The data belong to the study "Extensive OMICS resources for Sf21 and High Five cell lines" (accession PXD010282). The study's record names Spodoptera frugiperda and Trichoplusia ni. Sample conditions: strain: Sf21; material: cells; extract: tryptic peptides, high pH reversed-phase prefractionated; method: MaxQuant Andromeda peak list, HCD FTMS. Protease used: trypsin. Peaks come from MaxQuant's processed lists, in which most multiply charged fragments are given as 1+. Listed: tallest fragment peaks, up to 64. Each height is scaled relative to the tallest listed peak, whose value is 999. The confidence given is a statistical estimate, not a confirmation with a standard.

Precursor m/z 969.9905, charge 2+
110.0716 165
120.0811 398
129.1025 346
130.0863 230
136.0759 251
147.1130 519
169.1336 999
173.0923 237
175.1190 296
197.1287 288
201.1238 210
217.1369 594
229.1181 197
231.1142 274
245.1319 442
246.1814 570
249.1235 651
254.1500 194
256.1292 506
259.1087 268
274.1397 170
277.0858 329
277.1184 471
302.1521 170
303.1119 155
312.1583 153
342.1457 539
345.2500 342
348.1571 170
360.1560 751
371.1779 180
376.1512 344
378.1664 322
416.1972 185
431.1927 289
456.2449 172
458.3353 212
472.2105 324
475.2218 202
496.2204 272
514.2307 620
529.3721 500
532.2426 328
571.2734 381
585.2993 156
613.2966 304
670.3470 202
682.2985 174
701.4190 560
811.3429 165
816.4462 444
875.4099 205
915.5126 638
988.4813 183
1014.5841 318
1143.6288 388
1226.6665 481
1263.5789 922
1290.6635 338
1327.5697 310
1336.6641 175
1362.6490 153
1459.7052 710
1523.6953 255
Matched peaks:
| m/z | ion |
|---|---|
| 147.1130 | y1 |
| 246.1814 | y2 |
| 345.2500 | y3 |
| 458.3353 | y4 |
| 529.3721 | y5 |
| 701.4190 | y7 |
| 816.4462 | y8 |
| 915.5126 | y9 |
| 1014.5841 | y10 |
| 1143.6288 | y11 |
| 1290.6635 | y12 |
| 277.1184 | b2 |
| 378.1664 | b3 |
| 129.1025 | y1-H2O |
| 130.0863 | y1-NH3 |
| 1226.6665 | y12-CH4SO |
| 259.1087 | b2-H2O |
| 360.1560 | b3-H2O |
| 431.1927 | b4-H2O |
| 532.2426 | b5-H2O |
| 249.1235 | a2 |
| 256.1292 | int TAT-H2O |
| 274.1397 | int TAT |
| 348.1571 | int TVM(ox) |
| 376.1512 | int VM(ox)E |
| 475.2218 | int VM(ox)EV |
| 120.0811 | imm F |
ID: EFTATVM(ox)EVVN(deam)GDALVVK (0.99)
Modified residues: oxidation on M7 and deamidation on N11; Chemical formula: C85H139N19O30S; Calculated mass: 1937.9656 Da; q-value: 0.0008; Neutral mass: 1937.966 Da; Residues the ladder does not order: E1-F2, A4-V6, G12-D13